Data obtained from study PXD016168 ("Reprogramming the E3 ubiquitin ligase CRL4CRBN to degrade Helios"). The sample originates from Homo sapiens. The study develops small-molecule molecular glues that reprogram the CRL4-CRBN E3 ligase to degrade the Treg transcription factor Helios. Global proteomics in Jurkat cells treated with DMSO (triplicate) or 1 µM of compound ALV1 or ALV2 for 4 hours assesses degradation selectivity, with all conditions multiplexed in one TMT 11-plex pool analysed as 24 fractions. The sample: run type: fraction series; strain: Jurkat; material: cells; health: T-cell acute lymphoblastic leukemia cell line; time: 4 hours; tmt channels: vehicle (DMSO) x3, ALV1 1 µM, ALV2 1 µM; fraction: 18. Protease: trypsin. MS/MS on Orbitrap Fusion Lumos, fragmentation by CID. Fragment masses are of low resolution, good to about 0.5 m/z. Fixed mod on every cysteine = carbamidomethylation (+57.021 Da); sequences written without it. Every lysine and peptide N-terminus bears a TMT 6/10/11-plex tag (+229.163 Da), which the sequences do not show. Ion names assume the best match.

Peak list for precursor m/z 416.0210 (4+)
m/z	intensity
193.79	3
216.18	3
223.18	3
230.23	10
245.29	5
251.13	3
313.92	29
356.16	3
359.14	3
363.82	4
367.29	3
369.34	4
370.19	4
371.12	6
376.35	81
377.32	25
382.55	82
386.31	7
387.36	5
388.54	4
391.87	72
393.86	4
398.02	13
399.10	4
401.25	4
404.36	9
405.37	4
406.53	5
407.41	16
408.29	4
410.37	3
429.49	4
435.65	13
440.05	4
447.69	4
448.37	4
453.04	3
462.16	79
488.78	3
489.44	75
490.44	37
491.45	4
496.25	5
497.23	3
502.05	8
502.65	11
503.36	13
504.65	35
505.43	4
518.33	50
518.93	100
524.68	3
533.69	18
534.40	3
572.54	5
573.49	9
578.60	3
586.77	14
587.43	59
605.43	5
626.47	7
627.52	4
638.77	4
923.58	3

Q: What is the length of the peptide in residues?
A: A total of 10 residues.

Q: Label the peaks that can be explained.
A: y1 +K 376.35, y2 +I 489.44, y3 +H 626.47, y3^2+ 313.92, y7^2+ 533.69, b1 +R 386.31, b5^2+ 398.02, b6^2+ +Q 462.16, b7^2+ +I 518.33, b8^2+ +H 586.77, b8^3+ 391.87, y1 isotope 377.32

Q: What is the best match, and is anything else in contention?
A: RPLPTQIHIK
Probability: 99%

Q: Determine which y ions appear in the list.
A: y1, y2, y3 and y7.

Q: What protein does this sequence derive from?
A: Mediator of RNA polymerase II transcription subunit 13-like (MED13L, Q71F56), residues 1760 to 1769.

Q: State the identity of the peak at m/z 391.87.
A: The signal at m/z 391.87 corresponds to b8^3+, namely the first 8 residues (RPLPTQIH), charge 3+.

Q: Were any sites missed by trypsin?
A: No.